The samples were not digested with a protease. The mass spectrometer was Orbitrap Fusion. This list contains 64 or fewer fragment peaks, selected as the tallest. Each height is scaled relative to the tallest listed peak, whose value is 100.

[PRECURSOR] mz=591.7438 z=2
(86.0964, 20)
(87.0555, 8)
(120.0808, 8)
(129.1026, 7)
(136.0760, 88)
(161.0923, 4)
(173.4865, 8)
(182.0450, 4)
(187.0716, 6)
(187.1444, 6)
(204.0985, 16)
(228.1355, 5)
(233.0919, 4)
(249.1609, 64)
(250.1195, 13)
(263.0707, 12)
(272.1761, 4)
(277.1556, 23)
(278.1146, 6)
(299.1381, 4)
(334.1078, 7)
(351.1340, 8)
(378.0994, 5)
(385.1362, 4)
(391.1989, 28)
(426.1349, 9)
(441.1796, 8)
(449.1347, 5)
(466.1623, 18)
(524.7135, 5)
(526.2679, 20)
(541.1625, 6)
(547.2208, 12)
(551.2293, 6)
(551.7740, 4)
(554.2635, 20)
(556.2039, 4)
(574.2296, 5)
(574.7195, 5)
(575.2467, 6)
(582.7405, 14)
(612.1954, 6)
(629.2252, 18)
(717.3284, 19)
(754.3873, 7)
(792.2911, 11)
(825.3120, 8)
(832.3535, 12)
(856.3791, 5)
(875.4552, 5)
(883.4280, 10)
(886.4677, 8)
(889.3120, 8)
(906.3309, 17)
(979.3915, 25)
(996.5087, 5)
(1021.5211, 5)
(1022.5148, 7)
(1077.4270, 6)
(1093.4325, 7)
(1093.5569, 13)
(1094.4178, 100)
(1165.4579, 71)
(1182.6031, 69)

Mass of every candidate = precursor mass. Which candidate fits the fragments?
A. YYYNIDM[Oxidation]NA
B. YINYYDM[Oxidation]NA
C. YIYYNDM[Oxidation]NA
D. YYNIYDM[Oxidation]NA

Option B: YINYYDM[Oxidation]NA. Compare the matched b and y ions: 7 for A, 13 for B, 9 for C and 10 for D.

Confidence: 99%
Interpreted peaks: 204.0985 [y2] | 351.1340 [y3] | 466.1623 [y4] | 629.2252 [y5] | 792.2911 [y6] | 906.3309 [y7] | 277.1556 [b2] | 391.1989 [b3] | 554.2635 [b4] | 717.3284 [b5] | 832.3535 [b6] | 979.3915 [b7] | 1093.4325 [b8] | 187.0716 [y2-NH3] | 334.1078 [y3-NH3] | 449.1347 [y4-NH3] | 612.1954 [y5-NH3] | 889.3120 [y7-NH3] | 249.1609 [a2] | 526.2679 [a4] | 582.7405 [precursor-H2O^2+] | 228.1355 [int. IN] | 250.1195 [int. NY-CO] | 263.0707 [int. DM[Oxidation]] | 278.1146 [int. NY] | 426.1349 [int. YDM[Oxidation]] | 441.1796 [int. NYY] | 556.2039 [int. NYYD] | 86.0964 [imm(L/I)] | 87.0555 [imm(N)] | 136.0760 [imm(Y)]